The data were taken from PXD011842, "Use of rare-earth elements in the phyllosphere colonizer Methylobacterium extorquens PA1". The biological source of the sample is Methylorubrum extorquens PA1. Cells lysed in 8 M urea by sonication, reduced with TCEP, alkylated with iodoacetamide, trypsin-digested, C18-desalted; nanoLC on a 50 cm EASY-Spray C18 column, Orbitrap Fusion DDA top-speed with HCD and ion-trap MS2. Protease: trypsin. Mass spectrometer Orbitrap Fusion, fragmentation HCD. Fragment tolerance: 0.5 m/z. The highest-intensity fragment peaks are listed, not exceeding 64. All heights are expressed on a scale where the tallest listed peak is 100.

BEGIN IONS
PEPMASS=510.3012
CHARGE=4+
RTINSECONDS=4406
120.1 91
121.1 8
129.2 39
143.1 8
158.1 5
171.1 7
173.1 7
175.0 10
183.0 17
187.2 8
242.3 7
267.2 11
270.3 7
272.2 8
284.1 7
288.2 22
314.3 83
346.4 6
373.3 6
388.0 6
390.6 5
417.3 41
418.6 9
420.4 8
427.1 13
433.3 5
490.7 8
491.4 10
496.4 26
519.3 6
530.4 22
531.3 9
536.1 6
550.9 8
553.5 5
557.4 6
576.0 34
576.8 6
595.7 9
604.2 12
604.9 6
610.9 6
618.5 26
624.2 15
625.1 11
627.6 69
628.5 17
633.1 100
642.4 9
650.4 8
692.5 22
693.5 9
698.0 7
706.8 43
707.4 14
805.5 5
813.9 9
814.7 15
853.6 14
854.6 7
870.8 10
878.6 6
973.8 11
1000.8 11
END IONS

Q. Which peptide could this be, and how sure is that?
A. LGLKPGDRVTLGGFPIEIR
Match probability: 0.99
Competing matches: -

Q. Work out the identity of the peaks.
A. 633.1 [b13^2], 120.1 [imm(F)], 314.3 [y5^2], 627.6 [y5], 706.8 [b14^2], 417.3 [y3], 576.0 [b11^2], 530.4 [y4], 288.2 [y2], 628.5 [y5 isotope], 491.4 [b5-H2O], 175.0 [y1], 813.9 [y15^2], 531.3 [y4 isotope], 595.7 [b12-H2O^2], 143.1 [a2], 171.1 [b2], 519.3 [b10^2], 388.0 [y6^2], 158.1 [y1-NH3]